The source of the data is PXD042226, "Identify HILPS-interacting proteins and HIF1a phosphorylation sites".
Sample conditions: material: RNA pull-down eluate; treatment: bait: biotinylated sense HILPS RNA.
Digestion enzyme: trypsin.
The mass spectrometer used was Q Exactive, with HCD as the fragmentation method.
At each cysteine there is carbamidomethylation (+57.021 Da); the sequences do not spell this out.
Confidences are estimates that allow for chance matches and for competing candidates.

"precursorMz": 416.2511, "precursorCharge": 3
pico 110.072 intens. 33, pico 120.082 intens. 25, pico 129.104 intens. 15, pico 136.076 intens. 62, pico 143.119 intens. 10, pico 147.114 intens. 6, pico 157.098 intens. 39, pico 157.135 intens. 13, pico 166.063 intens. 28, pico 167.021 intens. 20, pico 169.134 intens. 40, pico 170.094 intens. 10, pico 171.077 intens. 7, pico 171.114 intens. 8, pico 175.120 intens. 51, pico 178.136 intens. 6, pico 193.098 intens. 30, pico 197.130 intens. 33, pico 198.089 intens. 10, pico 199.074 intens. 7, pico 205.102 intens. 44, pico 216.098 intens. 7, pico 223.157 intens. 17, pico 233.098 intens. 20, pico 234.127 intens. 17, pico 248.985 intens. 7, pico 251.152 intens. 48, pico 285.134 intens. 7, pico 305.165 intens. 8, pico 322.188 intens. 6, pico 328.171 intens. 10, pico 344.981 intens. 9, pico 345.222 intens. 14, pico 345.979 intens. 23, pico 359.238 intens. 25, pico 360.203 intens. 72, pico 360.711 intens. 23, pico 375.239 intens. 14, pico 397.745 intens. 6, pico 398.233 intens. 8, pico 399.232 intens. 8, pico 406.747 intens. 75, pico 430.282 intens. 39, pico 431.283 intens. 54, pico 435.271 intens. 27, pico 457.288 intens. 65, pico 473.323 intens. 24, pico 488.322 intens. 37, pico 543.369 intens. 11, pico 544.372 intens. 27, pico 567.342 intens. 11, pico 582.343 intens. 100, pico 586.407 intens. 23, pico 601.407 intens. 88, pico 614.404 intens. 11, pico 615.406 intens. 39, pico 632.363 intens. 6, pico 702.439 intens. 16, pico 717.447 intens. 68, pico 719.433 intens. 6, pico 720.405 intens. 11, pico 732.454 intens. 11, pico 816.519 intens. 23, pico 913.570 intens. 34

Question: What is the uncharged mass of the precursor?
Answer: M = (m/z − 1.00728) × 3 = 1245.731 Da.

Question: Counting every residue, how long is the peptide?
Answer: It has 11 residues.

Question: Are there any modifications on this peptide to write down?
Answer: No.

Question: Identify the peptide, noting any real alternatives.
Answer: IGYPVMIKAVR - secure, 99%

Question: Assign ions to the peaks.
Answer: 136.076: imm(Y), 143.119: a2, 171.114: b2, 175.120: y1, 328.171: int(PVM), 457.288: y8++, 473.323: y4, 586.407: y5, 717.447: y6, 816.519: y7, 913.570: y8

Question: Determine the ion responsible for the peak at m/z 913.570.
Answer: The signal at m/z 913.570 corresponds to y8, namely the last 8 residues (PVMIKAVR), charge 1+.

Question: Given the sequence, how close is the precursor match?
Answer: The error is +3.8 ppm relative to the theoretical m/z of 416.2495.